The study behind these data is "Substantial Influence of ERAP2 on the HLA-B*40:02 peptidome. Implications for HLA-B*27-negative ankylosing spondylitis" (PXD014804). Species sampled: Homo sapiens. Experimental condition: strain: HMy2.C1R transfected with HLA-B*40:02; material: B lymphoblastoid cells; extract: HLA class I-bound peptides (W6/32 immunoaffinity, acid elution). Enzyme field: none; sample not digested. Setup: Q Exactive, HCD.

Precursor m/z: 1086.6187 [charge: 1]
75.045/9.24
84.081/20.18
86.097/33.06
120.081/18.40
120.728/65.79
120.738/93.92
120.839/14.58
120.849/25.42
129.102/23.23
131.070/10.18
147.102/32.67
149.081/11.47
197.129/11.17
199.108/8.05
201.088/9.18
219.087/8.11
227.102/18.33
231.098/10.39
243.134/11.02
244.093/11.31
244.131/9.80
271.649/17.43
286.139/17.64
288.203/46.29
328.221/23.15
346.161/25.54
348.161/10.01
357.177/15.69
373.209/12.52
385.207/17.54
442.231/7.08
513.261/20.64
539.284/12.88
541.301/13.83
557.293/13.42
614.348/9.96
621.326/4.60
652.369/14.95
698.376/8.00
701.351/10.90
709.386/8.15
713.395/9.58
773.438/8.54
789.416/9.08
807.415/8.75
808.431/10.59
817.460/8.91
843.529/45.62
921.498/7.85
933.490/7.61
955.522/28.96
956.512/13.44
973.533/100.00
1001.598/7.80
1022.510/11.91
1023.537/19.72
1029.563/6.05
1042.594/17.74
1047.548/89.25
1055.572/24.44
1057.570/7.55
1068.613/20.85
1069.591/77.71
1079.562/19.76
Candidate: NEIVTLERL (50%); or NEIVTIERL (50%)
Leucine and isoleucine cannot be told apart here.
Measured neutral mass: 1085.611 Da
Marked peaks (best match):
75.045/9.24 = unassigned
84.081/20.18 = unassigned
86.097/33.06 = Imm-L/I
120.081/18.40 = unassigned
120.728/65.79 = unassigned
120.738/93.92 = unassigned
120.839/14.58 = unassigned
120.849/25.42 = unassigned
129.102/23.23 = unassigned
131.070/10.18 = unassigned
147.102/32.67 = unassigned
149.081/11.47 = unassigned
197.129/11.17 = unassigned
199.108/8.05 = unassigned
201.088/9.18 = unassigned
219.087/8.11 = unassigned
227.102/18.33 = unassigned
231.098/10.39 = unassigned
243.134/11.02 = unassigned
244.093/11.31 = b2
244.131/9.80 = unassigned
271.649/17.43 = unassigned
286.139/17.64 = unassigned
288.203/46.29 = y2
328.221/23.15 = unassigned
346.161/25.54 = unassigned
348.161/10.01 = unassigned
357.177/15.69 = b3
373.209/12.52 = unassigned
385.207/17.54 = unassigned
442.231/7.08 = unassigned
513.261/20.64 = unassigned
539.284/12.88 = b5-H2O
541.301/13.83 = unassigned
557.293/13.42 = b5
614.348/9.96 = y5-NH3
621.326/4.60 = unassigned
652.369/14.95 = b6-H2O
698.376/8.00 = unassigned
701.351/10.90 = unassigned
709.386/8.15 = unassigned
713.395/9.58 = unassigned
773.438/8.54 = unassigned
789.416/9.08 = unassigned
807.415/8.75 = unassigned
808.431/10.59 = unassigned
817.460/8.91 = unassigned
843.529/45.62 = y7
921.498/7.85 = unassigned
933.490/7.61 = unassigned
955.522/28.96 = b8
956.512/13.44 = unassigned
973.533/100.00 = unassigned
1001.598/7.80 = unassigned
1022.510/11.91 = unassigned
1023.537/19.72 = unassigned
1029.563/6.05 = unassigned
1042.594/17.74 = unassigned
1047.548/89.25 = unassigned
1055.572/24.44 = unassigned
1057.570/7.55 = unassigned
1068.613/20.85 = parent-H2O
1069.591/77.71 = parent-NH3
1079.562/19.76 = unassigned